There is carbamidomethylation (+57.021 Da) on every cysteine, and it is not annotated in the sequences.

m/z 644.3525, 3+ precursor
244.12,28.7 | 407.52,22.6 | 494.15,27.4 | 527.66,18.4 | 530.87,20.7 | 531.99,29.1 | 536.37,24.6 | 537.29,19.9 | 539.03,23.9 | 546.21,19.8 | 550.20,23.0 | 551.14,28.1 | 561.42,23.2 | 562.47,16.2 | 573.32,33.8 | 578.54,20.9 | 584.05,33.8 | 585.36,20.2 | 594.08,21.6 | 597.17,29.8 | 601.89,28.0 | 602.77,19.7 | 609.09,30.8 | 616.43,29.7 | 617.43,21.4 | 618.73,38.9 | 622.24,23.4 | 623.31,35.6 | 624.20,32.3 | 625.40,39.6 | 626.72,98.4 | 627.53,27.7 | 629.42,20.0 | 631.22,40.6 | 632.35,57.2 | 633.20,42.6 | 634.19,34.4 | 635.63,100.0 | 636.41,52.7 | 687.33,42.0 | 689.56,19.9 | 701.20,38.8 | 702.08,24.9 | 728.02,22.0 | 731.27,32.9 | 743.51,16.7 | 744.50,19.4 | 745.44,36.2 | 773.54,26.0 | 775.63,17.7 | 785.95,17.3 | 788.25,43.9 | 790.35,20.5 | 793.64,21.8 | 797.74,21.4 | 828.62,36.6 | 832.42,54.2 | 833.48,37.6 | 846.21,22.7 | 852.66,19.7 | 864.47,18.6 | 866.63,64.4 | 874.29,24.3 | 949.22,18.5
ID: MNKAELIDAISTATDLPK
Confidence: fairly high, 90%
Alternative assignments: none found
PTMs: none
Formula: C83H143N21O29S
Theoretical neutral mass: 1930.0081 Da
Mass error: +14.2 ppm
Explained intensity: 18%
Precursor neutral mass: 1930.036 Da
Fragment ions:
mz,ion
244.12,y2
550.20,b10^2
573.32,y5
594.08,b11^2
623.31,y12^2
687.33,b6
745.44,y7
788.25,b15^2
832.42,y8
833.48,y8 isotope

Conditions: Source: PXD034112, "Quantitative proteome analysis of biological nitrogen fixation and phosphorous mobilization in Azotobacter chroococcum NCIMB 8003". Sample conditions: organism: Azotobacter chroococcum; strain: NCIMB 8003; material: cells. Peptides were produced with trypsin as the protease. Run on Orbitrap Fusion, fragmented with CID. Expect fragment mass errors of up to 0.5 m/z.